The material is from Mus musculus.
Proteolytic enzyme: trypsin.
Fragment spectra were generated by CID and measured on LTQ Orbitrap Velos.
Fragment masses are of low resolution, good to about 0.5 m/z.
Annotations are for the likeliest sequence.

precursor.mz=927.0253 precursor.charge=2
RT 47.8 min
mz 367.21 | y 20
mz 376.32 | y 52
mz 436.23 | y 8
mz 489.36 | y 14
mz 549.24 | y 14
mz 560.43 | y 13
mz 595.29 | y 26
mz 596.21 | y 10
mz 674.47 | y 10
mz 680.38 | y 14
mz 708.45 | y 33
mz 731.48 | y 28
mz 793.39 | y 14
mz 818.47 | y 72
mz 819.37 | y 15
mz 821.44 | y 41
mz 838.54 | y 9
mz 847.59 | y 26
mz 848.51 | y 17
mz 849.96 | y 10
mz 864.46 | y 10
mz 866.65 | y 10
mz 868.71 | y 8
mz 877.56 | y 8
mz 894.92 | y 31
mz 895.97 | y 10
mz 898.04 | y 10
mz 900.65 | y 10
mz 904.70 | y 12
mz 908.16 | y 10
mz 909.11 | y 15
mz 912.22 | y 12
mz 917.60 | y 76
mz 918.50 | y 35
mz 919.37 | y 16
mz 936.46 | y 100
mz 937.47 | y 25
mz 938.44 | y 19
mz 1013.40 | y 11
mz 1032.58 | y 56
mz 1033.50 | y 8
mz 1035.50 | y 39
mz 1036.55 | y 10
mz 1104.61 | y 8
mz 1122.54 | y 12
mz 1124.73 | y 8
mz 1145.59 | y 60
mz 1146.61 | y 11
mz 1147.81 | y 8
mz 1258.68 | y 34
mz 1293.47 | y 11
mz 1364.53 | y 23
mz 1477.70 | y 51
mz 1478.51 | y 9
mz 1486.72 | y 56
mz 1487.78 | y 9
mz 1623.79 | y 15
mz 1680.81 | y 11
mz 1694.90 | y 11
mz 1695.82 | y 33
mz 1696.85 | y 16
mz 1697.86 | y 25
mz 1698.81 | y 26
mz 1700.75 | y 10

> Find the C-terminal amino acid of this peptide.
K, that is, lysine.

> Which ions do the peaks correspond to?
b1 367.21
y1 376.32
y2 489.36
y3 560.43
b2 595.29
b2 iso1 596.21
y4 674.47
a3 680.38
b3 708.45
y5 731.48
a4 793.39
y6 818.47
y6 iso1 819.37
b4 821.44
y7 917.60
b5 936.46
b5 iso1 937.47
y8 1032.58
y8 iso1 1033.50
b6 1035.50
b6 iso1 1036.55
b7-H2O 1104.61
b7 1122.54
y9 1145.59
y9 iso1 1146.61
y10 1258.68
b10 1364.53
b11 1477.70
b11 iso1 1478.51
y11 1486.72
y11 iso1 1487.78

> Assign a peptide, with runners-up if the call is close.
[TMT6plex]-HC[Nethylmaleimide]ILDVSGNAIK[TMT6plex]
Estimated confidence: firm

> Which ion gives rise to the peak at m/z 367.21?
For m/z 367.21, the assignment is b1: the first residue (H), charge 1+.

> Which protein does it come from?
Disks large homolog 2 (Dlg2, Q91XM9), residues 753 to 764; number of other genes with the same peptide: 2.

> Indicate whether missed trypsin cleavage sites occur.
It has none.